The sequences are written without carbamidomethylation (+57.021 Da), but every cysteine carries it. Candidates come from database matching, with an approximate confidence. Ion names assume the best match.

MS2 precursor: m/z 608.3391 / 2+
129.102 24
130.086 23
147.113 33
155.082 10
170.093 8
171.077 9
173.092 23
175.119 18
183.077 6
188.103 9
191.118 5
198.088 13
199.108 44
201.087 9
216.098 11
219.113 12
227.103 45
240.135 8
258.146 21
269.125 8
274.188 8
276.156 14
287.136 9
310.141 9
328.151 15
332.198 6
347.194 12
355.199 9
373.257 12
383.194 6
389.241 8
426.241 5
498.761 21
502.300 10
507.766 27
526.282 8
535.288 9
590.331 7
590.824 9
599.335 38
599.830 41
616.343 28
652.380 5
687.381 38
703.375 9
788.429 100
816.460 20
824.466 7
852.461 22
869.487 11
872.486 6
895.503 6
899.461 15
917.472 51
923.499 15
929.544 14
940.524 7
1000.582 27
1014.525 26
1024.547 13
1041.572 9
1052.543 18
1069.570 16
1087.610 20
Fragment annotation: 147.11 [y1+]; 276.16 [y2+]; 347.19 [y3+]; 703.38 [y6+]; 816.46 [y7+]; 929.54 [y8+]; 1000.58 [y9+]; 1087.61 [y10+]; 216.10 [b2+]; 287.14 [b3+]; 869.49 [b8+]; 940.52 [b9+]; 1069.57 [b10+]; 535.29 [b10++]; 129.10 [y1-H2O+]; 130.09 [y1-NH3+]; 258.15 [y2-H2O+]; 198.09 [b2-H2O+]; 269.13 [b3-H2O+]; 383.19 [b4-NH3+]; 652.38 [b6-NH3+]; 852.46 [b8-NH3+]; 426.24 [b8-H2O++]; 923.50 [b9-NH3+]; 1052.54 [b10-NH3+]; 526.28 [b10-H2O++]; 188.10 [a2+]; 1041.57 [a10+]; 599.34 [precursor-H2O++]; 599.83 [precursor-NH3++]
Top hit: QSAILRAEAEK, 99%
Theoretical neutral mass: 1214.6619 Da; Error: +1.4 ppm; Matched intensity: 43%; Bonds covered: 8 of 10; From protein: SPFH/Band 7/PHB domain protein (HMPREF0397_1662, D5REM7); Protein positions: 207-217; Precursor neutral mass: 1214.664 Da; Residues whose order the peaks leave open: R6-E8
Probably co-isolated: EAPETANEVVR [z=2] - 175.12 [y1+]; 201.09 [b2+]; 274.19 [y2+]; 373.26 [y3+]; 502.30 [y4+]; 616.34 [y5+]; 687.38 [y6+]; 788.43 [y7+]; 917.47 [y8+]; 1014.53 [y9+]

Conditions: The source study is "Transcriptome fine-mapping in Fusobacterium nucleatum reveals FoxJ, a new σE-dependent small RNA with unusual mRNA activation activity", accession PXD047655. Sample organism: Fusobacterium nucleatum subsp. nucleatum ATCC 23726. Experimental condition: strain: ATCC 23726; material: cells; genome: NZ_CP028109.1. Proteolysis: trypsin. Instrument: Orbitrap Fusion; fragmentation: HCD.